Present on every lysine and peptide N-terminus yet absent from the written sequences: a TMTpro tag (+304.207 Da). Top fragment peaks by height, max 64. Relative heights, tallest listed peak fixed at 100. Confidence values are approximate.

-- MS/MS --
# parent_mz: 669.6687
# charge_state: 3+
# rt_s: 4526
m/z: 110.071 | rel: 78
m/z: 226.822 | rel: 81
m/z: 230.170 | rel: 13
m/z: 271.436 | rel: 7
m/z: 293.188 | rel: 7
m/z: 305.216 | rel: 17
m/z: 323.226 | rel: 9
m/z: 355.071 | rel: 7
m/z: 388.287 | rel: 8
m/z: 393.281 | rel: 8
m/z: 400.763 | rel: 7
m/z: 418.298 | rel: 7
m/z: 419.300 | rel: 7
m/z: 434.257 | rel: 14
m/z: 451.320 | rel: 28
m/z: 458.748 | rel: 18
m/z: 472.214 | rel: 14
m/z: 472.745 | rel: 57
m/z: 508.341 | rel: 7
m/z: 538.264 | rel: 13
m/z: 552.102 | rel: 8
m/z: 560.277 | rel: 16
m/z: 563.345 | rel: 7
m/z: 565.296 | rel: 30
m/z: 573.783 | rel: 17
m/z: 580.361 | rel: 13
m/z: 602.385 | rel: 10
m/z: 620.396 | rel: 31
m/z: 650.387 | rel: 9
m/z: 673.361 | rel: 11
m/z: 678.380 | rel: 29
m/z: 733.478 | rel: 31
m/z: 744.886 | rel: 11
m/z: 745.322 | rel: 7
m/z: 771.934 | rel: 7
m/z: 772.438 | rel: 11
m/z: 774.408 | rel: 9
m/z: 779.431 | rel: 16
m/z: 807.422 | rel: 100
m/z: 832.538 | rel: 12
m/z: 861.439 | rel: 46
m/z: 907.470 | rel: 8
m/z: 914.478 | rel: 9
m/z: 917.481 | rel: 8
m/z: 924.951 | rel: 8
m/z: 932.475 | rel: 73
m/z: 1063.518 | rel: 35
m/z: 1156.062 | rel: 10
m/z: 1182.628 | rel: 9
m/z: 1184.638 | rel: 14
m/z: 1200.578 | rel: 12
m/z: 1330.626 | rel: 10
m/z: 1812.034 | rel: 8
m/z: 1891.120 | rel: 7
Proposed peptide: EMLEHMASTLAQGER
ID confidence: 0.99
Mods: only the fixed ones | Molecular formula: C77[13C]7H140N22[15N]2O28S2 | Theoretical neutral mass: 2005.9886 Da | Precursor error: -2.1 ppm | Explained intensity: 57% | Bonds covered: 10 of 14 | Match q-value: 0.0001 | Observed mass: 2005.984 Da | Order taken from the database: A11-R15
Fragment annotation:
- y5, 560.28
- y6, 673.36
- y7, 774.41
- y8, 861.44
- y9, 932.48
- y10, 1063.52
- y11, 1200.58
- b1, 434.26
- b2, 565.30
- b3, 678.38
- b4, 807.42
- b5^2, 472.75
- b6^2, 538.26
- b7^2, 573.78
- y4-17, 472.21
- a3, 650.39
- a4, 779.43
- Imm-H, 110.07
- tag ion, 305.22

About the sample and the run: The proteins underwent trypsin digestion. Spectra were acquired on Orbitrap Fusion Lumos.